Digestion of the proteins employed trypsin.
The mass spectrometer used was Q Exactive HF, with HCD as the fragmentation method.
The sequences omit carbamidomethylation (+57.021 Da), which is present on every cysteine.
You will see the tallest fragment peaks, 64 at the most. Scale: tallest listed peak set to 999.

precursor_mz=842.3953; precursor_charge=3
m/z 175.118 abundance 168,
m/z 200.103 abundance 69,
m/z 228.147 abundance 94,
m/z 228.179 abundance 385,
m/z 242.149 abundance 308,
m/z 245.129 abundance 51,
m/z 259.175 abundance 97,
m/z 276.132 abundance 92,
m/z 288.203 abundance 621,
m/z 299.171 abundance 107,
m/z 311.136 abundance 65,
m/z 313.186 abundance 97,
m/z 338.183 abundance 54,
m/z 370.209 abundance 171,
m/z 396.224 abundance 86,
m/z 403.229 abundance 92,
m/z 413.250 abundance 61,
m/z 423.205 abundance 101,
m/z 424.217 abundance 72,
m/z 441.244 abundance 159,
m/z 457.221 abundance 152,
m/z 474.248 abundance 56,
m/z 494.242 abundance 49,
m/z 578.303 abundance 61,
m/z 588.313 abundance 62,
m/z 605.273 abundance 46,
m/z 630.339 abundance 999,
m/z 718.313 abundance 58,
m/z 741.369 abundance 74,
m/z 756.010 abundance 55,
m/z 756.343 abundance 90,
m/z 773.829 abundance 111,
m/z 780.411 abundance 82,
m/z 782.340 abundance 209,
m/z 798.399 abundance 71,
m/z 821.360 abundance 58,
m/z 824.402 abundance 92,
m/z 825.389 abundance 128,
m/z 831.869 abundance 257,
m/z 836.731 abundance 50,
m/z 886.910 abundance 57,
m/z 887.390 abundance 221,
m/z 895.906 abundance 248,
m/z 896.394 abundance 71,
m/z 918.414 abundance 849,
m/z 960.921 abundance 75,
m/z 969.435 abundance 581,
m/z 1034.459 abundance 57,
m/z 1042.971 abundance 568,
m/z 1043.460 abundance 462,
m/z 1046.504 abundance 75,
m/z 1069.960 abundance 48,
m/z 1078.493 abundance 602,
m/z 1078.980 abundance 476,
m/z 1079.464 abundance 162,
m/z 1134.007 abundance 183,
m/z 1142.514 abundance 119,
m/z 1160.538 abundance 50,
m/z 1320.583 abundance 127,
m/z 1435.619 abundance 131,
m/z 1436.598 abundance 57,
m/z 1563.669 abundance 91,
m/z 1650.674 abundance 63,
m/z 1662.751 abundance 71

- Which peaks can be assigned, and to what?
  918.41 = y8; 288.20 = y2; 1078.49 = y18++; 969.44 = y16++; 1042.97 = y17++; 242.15 = b3; 831.87 = y14++; 895.91 = y15++; 887.39 = y15-NH3++; 782.34 = y13++; 1134.01 = y19-NH3++; 370.21 = b4; 175.12 = y1; 441.24 = b5; 1435.62 = y12; 1320.58 = y11; 1142.51 = y19++; 773.83 = y13-NH3++; 299.17 = GLQ internal; 423.21 = FFQ internal; 313.19 = LQA internal; 276.13 = FQ internal; 403.23 = y3; 1563.67 = y13; 1046.50 = y9; 960.92 = y16-NH3++; 424.22 = b5-NH3; 1662.75 = y14; 200.10 = QA internal; 588.31 = b6; 413.25 = a5; 718.31 = y12++; 821.36 = y7; 1034.46 = y17-NH3++; 886.91 = y15-H2O++; 1160.54 = y10; 836.73 = parent-NH3+++; 494.24 = QAFF internal; 1069.96 = y18-NH3++

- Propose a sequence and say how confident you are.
  AGLQAFFQVQDCNKPSSEDDIR - confident, 99%

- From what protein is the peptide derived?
  Ceruloplasmin (CP, F6PQ46), residues 345 to 366.